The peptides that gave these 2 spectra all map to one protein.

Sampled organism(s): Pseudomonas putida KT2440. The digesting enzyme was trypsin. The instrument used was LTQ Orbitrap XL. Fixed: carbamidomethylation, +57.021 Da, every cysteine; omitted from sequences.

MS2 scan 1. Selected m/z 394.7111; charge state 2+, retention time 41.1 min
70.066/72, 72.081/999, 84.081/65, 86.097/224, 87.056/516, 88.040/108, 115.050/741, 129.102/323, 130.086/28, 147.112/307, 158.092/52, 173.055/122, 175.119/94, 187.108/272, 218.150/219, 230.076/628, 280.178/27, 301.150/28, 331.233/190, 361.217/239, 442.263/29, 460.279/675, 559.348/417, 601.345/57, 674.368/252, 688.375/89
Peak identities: 72.081 -> Imm-V | 84.081 -> Imm-K-NH3 | 86.097 -> Imm-L/I | 87.056 -> a2 | 88.040 -> Imm-D | 115.050 -> b2 | 129.102 -> y1-H2O | 130.086 -> y1-NH3 | 147.112 -> y1 | 173.055 -> GD internal | 218.150 -> y2 | 230.076 -> b3 | 280.178 -> y5^2 | 331.233 -> y3 | 442.263 -> y4-H2O | 460.279 -> y4 | 559.348 -> y5 | 674.368 -> y6
Possible sequences:
  GGDVELAK 99%

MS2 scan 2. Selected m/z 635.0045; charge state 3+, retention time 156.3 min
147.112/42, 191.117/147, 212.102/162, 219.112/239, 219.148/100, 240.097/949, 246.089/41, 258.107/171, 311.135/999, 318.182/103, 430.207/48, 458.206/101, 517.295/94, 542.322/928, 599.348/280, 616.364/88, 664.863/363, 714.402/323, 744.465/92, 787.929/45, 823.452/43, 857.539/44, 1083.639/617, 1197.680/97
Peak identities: 147.112 -> y1 | 191.117 -> AF-CO internal | 212.102 -> NP internal | 219.112 -> AF internal | 240.097 -> b2-H2O | 246.089 -> MN internal | 258.107 -> b2 | 311.135 -> b3-H2O | 318.182 -> AFV internal | 458.206 -> b4-H2O | 517.295 -> y5 | 542.322 -> y10^2 | 599.348 -> y11^2 | 616.364 -> y6 | 664.863 -> y12^2 | 714.402 -> y13^2 | 744.465 -> y7 | 787.929 -> y14^2 | 823.452 -> y15^2 | 857.539 -> y8 | 1083.639 -> y10 | 1197.680 -> y11
Possible sequences:
  EQAFVMNPEIKVGELAK 99%

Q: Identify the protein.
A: Elongation factor Ts (tsf, Q88MH9).

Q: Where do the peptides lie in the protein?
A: GGDVELAK (160-167), EQAFVMNPEIKVGELAK (233-249).

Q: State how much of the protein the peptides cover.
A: Coverage = 25/287 residues = 9%.